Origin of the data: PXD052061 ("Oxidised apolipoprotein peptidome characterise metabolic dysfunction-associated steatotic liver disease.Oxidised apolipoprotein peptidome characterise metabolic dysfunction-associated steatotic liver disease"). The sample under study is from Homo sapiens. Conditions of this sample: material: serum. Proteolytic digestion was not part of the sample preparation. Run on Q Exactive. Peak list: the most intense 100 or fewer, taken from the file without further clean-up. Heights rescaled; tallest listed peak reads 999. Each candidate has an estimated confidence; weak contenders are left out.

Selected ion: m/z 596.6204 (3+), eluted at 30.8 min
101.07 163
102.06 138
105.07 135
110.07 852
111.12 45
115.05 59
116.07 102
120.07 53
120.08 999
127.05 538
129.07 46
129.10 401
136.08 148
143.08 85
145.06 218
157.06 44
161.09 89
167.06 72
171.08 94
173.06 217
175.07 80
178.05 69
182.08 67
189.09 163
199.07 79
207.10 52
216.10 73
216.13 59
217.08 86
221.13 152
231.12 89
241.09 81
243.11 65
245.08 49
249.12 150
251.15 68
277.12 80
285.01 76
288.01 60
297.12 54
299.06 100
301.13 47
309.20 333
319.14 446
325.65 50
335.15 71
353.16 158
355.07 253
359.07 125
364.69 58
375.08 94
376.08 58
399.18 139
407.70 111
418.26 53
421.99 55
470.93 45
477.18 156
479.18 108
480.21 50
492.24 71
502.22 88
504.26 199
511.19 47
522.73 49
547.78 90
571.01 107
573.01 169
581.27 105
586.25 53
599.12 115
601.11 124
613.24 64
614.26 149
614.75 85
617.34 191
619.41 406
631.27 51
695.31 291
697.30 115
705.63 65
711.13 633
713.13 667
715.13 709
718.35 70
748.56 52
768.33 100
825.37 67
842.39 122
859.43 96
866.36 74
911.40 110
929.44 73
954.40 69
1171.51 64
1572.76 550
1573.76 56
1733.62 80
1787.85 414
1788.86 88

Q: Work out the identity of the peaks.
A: y(1)+ = 182.08; y(2)+ = 319.14; y(4)+ = 504.26; y(5)+ = 617.34; y(7)+ = 859.43; y(12)++ = 718.35; y(13)+ = 1572.76; b(2)+ = 216.10; b(3)+ = 353.16; b(5)+ = 581.27; b(6)+ = 695.31; b(7)+ = 842.39; b(10)+ = 1171.51; y(2)-H2O+ = 301.13; y(6)-NH3++ = 364.69; y(8)-NH3+ = 929.44; b(2)-NH3+ = 199.07; b(3)-H2O+ = 335.15; b(7)-NH3+ = 825.37; b(8)-H2O+ = 911.40; prec+ = 1787.85; imm(Q) = 101.07; imm(H) = 110.07; imm(F) = 120.08; imm(Y) = 136.08; y(13)+ 13C = 1573.76; prec+ 13C = 1788.86

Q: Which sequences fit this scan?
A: SQHLDNFSNQIGKHY
Confidence: secure

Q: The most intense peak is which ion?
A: You are looking at imm(F) at m/z 120.08, which corresponds to the immonium ion of phenylalanine.